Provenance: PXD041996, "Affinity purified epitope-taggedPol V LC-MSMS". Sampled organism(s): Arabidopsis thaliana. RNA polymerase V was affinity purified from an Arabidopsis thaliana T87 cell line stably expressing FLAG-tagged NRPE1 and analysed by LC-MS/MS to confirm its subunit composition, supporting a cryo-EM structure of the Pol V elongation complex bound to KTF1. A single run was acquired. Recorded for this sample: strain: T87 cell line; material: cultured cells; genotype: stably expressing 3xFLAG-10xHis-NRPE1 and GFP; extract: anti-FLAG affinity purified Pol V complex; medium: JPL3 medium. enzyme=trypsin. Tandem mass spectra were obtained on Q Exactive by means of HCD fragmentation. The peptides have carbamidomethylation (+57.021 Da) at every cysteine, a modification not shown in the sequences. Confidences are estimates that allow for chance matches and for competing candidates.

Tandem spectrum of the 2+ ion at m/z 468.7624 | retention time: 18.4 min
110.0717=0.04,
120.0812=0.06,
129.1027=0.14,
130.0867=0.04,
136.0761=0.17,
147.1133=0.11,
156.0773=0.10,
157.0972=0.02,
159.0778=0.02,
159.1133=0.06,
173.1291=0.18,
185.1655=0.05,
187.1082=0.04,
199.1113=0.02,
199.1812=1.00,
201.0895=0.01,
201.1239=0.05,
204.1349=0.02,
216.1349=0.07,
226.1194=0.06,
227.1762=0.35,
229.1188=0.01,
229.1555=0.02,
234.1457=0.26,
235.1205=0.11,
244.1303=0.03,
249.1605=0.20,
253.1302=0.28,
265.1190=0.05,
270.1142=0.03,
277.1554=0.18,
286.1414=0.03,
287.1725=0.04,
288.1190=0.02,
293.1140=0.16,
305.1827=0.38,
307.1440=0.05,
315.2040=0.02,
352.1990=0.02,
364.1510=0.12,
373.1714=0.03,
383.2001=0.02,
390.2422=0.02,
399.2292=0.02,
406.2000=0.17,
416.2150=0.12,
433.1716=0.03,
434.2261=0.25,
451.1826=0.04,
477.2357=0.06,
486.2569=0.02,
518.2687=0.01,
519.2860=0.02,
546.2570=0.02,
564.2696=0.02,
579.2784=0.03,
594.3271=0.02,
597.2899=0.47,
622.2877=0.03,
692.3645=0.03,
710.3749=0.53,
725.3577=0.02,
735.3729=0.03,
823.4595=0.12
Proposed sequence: VSGVEIVPH (prob. 80%)
Fragment assignments:
- 110.0717: imm(H)
- 156.0773: y1
- 159.1133: a2
- 187.1082: b2
- 216.1349: a3
- 226.1194: b3-H2O
- 235.1205: y2-H2O
- 244.1303: b3
- 253.1302: y2
- 352.1990: y3
- 594.3271: y5